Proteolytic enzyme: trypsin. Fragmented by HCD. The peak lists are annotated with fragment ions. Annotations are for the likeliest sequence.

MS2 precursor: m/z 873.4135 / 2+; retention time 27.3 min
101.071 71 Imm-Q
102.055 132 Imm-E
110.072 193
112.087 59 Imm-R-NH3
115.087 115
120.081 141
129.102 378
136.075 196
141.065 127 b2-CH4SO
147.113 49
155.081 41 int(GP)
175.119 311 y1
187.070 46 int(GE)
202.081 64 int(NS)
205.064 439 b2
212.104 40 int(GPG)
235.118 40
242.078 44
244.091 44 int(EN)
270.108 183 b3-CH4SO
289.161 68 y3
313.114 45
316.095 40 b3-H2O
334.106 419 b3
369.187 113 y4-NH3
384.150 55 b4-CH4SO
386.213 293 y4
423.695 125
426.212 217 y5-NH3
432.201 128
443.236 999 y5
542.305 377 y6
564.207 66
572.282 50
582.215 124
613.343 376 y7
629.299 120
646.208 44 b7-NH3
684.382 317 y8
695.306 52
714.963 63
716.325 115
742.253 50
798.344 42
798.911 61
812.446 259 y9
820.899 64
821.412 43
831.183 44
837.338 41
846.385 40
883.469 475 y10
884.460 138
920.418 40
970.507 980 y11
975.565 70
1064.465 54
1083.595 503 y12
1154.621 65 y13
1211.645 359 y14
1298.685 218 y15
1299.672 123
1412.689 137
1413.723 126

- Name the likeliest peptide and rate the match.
  M(ox)GENSGALSAQAAVGPGGR
Match probability: 99%
Other candidates: none found